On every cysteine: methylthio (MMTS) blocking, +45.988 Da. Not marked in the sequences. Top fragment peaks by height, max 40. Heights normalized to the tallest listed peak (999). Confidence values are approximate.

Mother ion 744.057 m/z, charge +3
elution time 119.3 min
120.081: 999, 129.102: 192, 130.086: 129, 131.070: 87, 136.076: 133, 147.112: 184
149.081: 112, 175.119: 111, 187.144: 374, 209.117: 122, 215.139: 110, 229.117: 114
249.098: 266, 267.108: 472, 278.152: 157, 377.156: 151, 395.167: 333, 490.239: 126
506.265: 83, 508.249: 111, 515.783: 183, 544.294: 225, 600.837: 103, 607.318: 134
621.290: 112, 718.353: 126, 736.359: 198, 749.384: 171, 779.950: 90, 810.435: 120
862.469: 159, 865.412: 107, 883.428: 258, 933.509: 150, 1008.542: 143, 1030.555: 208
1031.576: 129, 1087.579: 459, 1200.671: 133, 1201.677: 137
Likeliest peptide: EHQIVEFFLGPALKDEVMK [0.99]
Modified residues: none; Chemical formula: C103H160N24O29S; Theoretical neutral mass: 2229.1504 Da; Backbone bonds with an ion: 16 of 18; Neutral mass: 2229.149 Da; Order taken from the database: E1-H2, E16-V17
Fragment assignments:
120.08 → Imm-F
129.10 → y1-H2O
130.09 → y1-NH3
147.11 → y1
229.12 → int VE
249.10 → b2-H2O
267.11 → b2
278.15 → y2
377.16 → b3-H2O
395.17 → b3
490.24 → b4-H2O
506.27 → y4
508.25 → b4
515.78 → y9 2+
544.29 → y10 2+
600.84 → y11 2+
607.32 → b5
621.29 → y5
718.35 → b6-H2O
736.36 → b6
749.38 → y6
862.47 → y7
865.41 → b7-H2O
883.43 → b7
933.51 → y8
1030.56 → y9
1087.58 → y10
1200.67 → y11
1201.68 → y11 iso1

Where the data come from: The sample under study is from Marchantia polymorpha. Protein digestion was performed with trypsin. The fragmentation method was HCD, and the measurements were made on Orbitrap Exploris 480.